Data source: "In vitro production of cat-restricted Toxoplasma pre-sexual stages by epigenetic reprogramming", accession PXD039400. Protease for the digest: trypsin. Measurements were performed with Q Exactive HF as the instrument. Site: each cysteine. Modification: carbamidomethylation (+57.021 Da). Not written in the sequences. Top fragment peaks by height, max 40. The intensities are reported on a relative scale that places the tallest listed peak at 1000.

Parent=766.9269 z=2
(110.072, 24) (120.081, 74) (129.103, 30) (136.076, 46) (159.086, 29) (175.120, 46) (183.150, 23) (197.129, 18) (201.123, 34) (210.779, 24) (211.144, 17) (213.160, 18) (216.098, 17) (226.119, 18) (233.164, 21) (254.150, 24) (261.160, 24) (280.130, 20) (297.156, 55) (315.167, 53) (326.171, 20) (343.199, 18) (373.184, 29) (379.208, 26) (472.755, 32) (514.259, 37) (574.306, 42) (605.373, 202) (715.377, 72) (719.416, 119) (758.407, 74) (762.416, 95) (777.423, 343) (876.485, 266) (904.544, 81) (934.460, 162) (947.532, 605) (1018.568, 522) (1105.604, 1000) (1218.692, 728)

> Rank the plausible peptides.
QSVLSAAVGDIIFGR
Chance of being right: 99%

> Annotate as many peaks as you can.
y11	1105.604
y12	1218.692
y9	947.532
y10	1018.568
y7	777.423
y8	876.485
y5	605.373
imm F	120.081
prec-NH3++	758.407
b3-H2O	297.156
b3	315.167
y1	175.120
int(LS)	201.123
y3	379.208
int(IF)	261.160
int(IF-CO)	233.164
int(VL)	213.160
int(LSAA)	343.199
b2	216.098

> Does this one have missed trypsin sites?
There are none.

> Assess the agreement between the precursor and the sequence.
Error +2.2 ppm vs. calculated m/z 766.9252.